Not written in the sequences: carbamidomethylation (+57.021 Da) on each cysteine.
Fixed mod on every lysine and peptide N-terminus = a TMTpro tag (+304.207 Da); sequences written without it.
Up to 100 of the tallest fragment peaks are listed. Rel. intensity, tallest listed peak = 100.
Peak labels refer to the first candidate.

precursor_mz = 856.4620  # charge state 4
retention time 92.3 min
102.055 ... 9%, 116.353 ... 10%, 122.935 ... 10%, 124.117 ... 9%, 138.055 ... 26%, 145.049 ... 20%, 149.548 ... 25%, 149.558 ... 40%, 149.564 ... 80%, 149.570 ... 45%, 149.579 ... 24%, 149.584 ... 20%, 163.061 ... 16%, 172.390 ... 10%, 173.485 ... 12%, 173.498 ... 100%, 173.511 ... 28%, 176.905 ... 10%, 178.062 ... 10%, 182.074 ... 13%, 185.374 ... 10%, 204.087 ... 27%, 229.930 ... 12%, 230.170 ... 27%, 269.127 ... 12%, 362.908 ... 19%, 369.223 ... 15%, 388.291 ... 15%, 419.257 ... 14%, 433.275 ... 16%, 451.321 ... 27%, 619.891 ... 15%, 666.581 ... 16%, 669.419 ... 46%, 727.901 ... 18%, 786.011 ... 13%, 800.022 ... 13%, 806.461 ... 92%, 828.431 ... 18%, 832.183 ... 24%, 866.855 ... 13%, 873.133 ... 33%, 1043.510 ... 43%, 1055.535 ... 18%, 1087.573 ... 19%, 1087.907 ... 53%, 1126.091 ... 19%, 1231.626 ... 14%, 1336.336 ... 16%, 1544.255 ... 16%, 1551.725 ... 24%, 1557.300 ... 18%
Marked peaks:
- y1 +K, 451.32
- y4 +PEE, 806.46
- y5++ +K, 619.89
- y6++ +V, 669.42
- b1 +N, 419.26
- b9++, 828.43
- b13++, 1043.51
- b15+++ +VK, 873.13
- imm(E), 102.06
Shortlist:
#1 NTEKEQDSDVSEDVKPEEK (probable)
Chemical formula: C121[13C]28H244N28[15N]8O53; Theoretical neutral mass: 3421.8207 Da; Matched intensity: 24%; Taxon: Mus musculus; Precursor neutral mass: 3421.819 Da

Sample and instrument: Sample source (organism): Mus musculus. Enzyme used for proteolysis: trypsin. Instrument used: Orbitrap Fusion. Fragmentation used: HCD.